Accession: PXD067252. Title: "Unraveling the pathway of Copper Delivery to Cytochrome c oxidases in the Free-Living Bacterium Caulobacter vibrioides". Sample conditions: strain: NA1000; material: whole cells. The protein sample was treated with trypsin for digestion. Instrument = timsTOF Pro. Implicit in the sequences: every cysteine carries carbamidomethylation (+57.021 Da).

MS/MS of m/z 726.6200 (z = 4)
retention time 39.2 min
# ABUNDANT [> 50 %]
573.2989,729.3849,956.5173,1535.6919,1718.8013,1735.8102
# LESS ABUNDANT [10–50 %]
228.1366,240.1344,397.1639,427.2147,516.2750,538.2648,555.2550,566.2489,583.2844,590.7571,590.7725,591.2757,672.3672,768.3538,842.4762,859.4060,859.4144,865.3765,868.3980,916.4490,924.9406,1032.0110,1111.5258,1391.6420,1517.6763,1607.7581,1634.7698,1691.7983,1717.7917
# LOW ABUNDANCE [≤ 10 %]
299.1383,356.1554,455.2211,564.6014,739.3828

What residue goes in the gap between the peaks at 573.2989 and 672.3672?
The interval measures 99.0683 and matches valine (V), residue mass 99.0684.

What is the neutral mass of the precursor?
Multiplying (m/z − 1.00728) by 4 gives a neutral mass of 2902.451 Da.

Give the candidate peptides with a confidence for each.
1) HQMPAYHLMAPGGSGVTLVNIGVGPSNAK, 99%

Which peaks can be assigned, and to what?
356.16 [b6-NH3^2] | 397.16 [b3] | 455.22 [internal-PGGSGV] | 516.28 [y5] | 555.26 [b9^2] | 573.30 [y6] | 590.77 [b10^2] | 672.37 [y7] | 729.38 [y8] | 768.35 [b15^2] | 842.48 [y9] | 859.41 [b17-H2O^2] | 865.38 [b7] | 868.40 [b17^2] | 916.45 [b18-NH3^2] | 924.94 [b18^2] | 956.52 [y10] | 1391.64 [b13] | 1517.68 [b15-H2O] | 1535.69 [b15] | 1634.77 [b16] | 1717.79 [b17-H2O] | 1718.80 [b17-NH3] | 1735.81 [b17]

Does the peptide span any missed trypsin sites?
None were missed.